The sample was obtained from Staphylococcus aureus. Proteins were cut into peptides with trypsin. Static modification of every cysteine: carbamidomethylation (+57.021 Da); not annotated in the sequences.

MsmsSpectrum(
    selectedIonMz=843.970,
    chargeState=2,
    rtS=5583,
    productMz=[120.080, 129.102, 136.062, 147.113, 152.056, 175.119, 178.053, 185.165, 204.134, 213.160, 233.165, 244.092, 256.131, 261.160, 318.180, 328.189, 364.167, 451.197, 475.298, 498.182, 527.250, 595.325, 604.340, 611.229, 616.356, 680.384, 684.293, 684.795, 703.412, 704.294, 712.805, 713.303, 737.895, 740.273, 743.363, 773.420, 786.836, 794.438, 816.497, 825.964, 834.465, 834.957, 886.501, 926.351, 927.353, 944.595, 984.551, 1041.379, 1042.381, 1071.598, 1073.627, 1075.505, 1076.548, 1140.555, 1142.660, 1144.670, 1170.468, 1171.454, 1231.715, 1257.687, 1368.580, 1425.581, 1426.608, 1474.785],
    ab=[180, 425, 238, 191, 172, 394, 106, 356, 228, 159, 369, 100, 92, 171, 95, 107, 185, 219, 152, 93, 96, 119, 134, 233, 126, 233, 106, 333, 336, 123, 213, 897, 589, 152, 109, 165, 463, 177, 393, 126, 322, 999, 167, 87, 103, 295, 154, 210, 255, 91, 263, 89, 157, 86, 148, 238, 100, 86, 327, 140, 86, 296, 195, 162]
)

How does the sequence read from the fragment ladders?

Precursor neutral mass is 1685.925 Da (m/z 843.970, charge state 2+).

y series, C-terminal end first, starting from the mass of water plus a proton (19.018):
y1 175.119: +156.101 = R
y(n) 475.298: +300.179 = an unresolved gap
y(n) 604.340: +129.042 = E
y(n) 703.412: +99.072 = V
y(n) 816.497: +113.085 = L/I
y(n) 944.595: +128.098 = K
y(n) 1073.627: +129.032 = E
y(n) 1144.670: +71.043 = A
y(n) 1231.715: +87.045 = S
y(n) 1474.785: +243.070 = a gap that fits D + Q, or E + N (order open)
The whole peptide (MH+) lies 212.15 above the last y ion, matching a gap that fits L/I + V (order open)

b-ion ladder, read starting at the N-terminus, from a single proton (1.007):
b2 213.160: +212.153 = a gap that fits L/I + V (order open)
b3 328.189: +115.029 = D
b(n) 743.363: +415.174 = an unresolved gap
b(n) 984.551: +241.188 = a gap that fits K + L/I (order open)

The complement of y 1231.715 lies 128.04 from b 328.189: Q

Reading, N- to C-terminus: <212.153>DQSAEKLVE<300.179>R (unresolved stretches are given as masses). Any L could be I.

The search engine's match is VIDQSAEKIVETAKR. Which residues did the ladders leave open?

212.153 = VI (calculated 212.152)
300.179 = TAK (calculated 300.180)
The peptide's calculated mass is 1685.931 Da.

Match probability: 99%
Peak identities: 175.119 y1, 475.298 y4, 604.340 y5, 703.412 y6, 816.497 y7, 944.595 y8, 1073.627 y9, 1144.670 y10, 1231.715 y11, 616.356 y11++, 680.384 y12++, 1474.785 y13, 737.895 y13++, 794.438 y14++, 213.160 b2, 328.189 b3, 743.363 b7, 984.551 b9, 185.165 a2, 834.957 parent-H2O++, 244.092 int DQ
Probable second peptide in the scan: IFGPTKDWECSCGK, charge 2, m/z 842.88; its peaks: 147.113 y1, 204.134 y2, 261.160 b2, 318.180 b3, 364.167 y3, 451.197 y4, 611.229 y5, 740.273 y6, 926.351 y7, 1041.379 y8